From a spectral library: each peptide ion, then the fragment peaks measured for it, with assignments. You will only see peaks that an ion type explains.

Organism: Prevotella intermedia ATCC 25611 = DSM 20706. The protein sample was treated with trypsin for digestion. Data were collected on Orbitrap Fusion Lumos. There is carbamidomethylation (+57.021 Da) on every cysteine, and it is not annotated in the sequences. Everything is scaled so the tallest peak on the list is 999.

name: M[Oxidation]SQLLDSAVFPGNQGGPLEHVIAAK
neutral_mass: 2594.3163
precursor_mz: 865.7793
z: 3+
data:
  - [120.080, 239, "imm. F"]
  - [147.112, 90, "y1"]
  - [207.080, 84, "a2"]
  - [216.098, 91, "int. SQ"]
  - [218.150, 124, "y2"]
  - [256.093, 99, "int. DSA-H2O"]
  - [274.103, 105, "int. DSA"]
  - [289.187, 230, "y3"]
  - [299.135, 134, "b3-CH4SO"]
  - [363.133, 662, "b3"]
  - [397.183, 169, "int. PGNQ"]
  - [458.205, 99, "b4-H2O"]
  - [476.218, 414, "b4"]
  - [501.339, 102, "y5"]
  - [601.834, 126, "y12-NH3++"]
  - [638.395, 190, "y6"]
  - [735.889, 121, "y15-NH3++"]
  - [744.402, 781, "y15++"]
  - [767.442, 107, "y7"]
  - [809.420, 139, "y16-NH3++"]
  - [817.936, 408, "y16++"]
  - [818.437, 447, "y16++ 13C"]
  - [977.573, 172, "y9"]
  - [1034.599, 113, "y10"]
  - [1035.598, 132, "y10 13C"]
  - [1091.620, 252, "y11"]
  - [1390.748, 181, "y14"]
  - [1487.793, 999, "y15"]
  - [1634.866, 122, "y16"]
Match confidence: 99%

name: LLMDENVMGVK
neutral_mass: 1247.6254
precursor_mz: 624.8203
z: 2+
data:
  - [104.053, 89, "imm. M"]
  - [129.102, 49, "y1-H2O"]
  - [130.086, 26, "y1-NH3"]
  - [147.113, 75, "y1"]
  - [199.180, 913, "a2"]
  - [216.098, 21, "int. EN-CO"]
  - [217.137, 87, "int. LM-CO"]
  - [219.080, 22, "int. MD-CO"]
  - [227.175, 370, "b2"]
  - [244.093, 22, "int. EN"]
  - [245.077, 11, "int. DE"]
  - [245.132, 23, "int. LM"]
  - [246.182, 14, "y2"]
  - [247.075, 44, "int. MD"]
  - [303.203, 160, "y3"]
  - [343.161, 12, "int. ENV"]
  - [359.120, 38, "int. DEN"]
  - [360.159, 12, "int. LMD"]
  - [376.117, 20, "int. MDE"]
  - [402.181, 14, "int. NVMG"]
  - [434.243, 210, "y4"]
  - [458.188, 41, "int. DENV"]
  - [473.247, 10, "b4"]
  - [490.160, 38, "int. MDEN"]
  - [511.735, 20, "y9++"]
  - [533.312, 59, "y5"]
  - [630.328, 10, "y6-NH3"]
  - [647.355, 108, "y6"]
  - [758.385, 21, "y7-H2O"]
  - [776.397, 184, "y7"]
  - [873.417, 17, "y8-H2O"]
  - [891.424, 540, "y8"]
  - [1004.455, 17, "y9-H2O"]
  - [1005.441, 20, "y9-NH3"]
  - [1022.464, 999, "y9"]
  - [1135.548, 145, "y10"]
Match confidence: 99%